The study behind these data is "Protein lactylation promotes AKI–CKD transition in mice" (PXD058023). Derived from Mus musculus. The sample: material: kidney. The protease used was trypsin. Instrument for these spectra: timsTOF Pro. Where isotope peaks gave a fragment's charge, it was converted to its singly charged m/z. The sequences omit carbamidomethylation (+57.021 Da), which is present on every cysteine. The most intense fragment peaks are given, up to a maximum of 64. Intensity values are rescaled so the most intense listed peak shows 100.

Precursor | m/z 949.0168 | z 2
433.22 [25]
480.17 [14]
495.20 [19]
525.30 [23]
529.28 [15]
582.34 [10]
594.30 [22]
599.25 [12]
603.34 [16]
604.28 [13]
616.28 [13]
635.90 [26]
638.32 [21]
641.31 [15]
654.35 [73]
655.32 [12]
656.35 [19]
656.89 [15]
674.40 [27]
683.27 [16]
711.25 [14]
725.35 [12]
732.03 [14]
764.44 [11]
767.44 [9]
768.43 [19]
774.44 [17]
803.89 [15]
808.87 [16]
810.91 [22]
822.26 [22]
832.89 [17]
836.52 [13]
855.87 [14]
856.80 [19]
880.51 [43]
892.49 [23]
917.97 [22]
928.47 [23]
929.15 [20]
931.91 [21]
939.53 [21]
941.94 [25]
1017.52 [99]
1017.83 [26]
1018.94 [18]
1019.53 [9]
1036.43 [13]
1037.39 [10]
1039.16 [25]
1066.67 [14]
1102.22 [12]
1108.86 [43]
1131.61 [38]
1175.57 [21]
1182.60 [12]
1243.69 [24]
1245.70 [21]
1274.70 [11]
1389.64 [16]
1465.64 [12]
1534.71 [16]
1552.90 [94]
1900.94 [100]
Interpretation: no peptide assigned
Measured neutral mass: 1896.019 Da